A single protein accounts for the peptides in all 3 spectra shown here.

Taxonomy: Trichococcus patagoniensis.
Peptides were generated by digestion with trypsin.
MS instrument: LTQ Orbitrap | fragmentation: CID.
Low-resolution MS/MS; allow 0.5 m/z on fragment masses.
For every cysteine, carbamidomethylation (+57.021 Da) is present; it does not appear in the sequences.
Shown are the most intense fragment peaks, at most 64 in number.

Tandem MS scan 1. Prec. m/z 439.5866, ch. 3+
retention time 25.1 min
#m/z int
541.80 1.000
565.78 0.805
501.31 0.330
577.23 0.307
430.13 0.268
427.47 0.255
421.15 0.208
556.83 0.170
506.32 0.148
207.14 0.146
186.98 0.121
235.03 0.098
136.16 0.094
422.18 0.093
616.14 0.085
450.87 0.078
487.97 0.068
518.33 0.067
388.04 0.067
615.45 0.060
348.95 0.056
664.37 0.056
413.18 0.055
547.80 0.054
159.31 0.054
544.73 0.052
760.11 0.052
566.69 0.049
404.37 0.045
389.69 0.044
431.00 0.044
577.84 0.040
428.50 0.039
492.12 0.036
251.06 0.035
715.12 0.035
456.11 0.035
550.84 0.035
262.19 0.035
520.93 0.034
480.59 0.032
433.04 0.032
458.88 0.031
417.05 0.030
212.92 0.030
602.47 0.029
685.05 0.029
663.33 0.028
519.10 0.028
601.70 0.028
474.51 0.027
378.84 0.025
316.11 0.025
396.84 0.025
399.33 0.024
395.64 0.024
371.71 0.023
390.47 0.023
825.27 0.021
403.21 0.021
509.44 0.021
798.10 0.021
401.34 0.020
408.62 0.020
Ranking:
- DAETGKLTLLQK (confidence 0.99)
Peak identities: y10^2 565.78 | y4 501.31 | b11-18^2 or b11-17^2 577.23 | y10-18^2 556.83 | b2 186.98 | y8^2 450.87 | y3 388.04 | b4 417.05 | b3 316.11

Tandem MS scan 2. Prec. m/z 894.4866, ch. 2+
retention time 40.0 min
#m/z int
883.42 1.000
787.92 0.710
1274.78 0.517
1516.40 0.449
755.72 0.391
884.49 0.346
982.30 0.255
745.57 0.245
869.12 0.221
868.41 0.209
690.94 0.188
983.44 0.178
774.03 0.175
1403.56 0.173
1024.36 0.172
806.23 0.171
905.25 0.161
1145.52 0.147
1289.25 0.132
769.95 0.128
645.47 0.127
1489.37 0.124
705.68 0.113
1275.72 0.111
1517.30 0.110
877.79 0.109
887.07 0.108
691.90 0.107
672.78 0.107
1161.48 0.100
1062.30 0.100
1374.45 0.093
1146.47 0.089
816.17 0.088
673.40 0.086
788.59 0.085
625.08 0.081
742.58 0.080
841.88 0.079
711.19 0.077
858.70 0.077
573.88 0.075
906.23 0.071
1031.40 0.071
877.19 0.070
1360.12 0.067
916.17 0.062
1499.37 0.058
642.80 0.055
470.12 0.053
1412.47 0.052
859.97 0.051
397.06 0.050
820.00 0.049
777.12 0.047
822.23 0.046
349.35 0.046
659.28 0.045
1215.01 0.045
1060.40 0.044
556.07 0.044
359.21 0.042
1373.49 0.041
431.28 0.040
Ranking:
- TLSLVEYVPTEGNIPR (confidence 0.99)
Peak identities: y8 883.42 | y11 1274.78 | b14 1516.40 | y8+i 884.49 | y9 982.30 | y9+i 983.44 | b13 1403.56 | b7 806.23 | b8 905.25 | y10 1145.52 | b12 1289.25 | y11+i 1275.72 | b14+i 1517.30 | y10+i 1146.47 | b6-18 625.08 | b8+i 906.23 | b4-18 397.06 | y5 556.07 | y12 1373.49

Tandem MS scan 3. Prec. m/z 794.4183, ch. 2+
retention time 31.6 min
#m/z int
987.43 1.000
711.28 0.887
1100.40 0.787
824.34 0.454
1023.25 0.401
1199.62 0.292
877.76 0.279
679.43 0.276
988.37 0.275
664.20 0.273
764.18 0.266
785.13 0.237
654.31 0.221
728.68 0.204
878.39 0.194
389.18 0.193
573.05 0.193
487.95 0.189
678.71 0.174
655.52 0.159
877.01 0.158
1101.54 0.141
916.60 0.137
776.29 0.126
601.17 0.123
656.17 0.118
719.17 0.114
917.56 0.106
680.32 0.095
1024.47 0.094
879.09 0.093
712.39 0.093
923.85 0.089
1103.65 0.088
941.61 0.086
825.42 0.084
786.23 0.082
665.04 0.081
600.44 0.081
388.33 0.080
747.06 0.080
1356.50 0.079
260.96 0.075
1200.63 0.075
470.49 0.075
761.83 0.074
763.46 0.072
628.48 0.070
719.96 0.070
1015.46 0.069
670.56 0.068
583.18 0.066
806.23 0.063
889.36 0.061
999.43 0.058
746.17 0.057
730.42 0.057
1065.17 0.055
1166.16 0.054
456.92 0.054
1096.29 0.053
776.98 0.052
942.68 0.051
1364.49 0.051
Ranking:
- MEQVLYLGSYTKR (confidence 0.99)
Peak identities: y8 987.43 | y6 711.28 | y9 1100.40 | y7 824.34 | y10 1199.62 | y8+i 988.37 | y11^2 664.20 | b6 764.18 | p-18^2 785.13 | y5 654.31 | b3 389.18 | b4 487.95 | y9+i 1101.54 | b5 601.17 | y6+i 712.39 | y7+i 825.42 | y10^2 600.44 | b2 260.96 | y10+i 1200.63 | b5-18 583.18 | y7-18 806.23 | b6-18 746.17

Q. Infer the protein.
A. 6-phosphogluconolactonase (C8U37_105129, A0A2T5IN36).

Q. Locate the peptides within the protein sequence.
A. MEQVLYLGSYTKR (1-13), TLSLVEYVPTEGNIPR (278-293), DAETGKLTLLQK (320-331).

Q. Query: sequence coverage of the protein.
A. 41/343 residues (12%).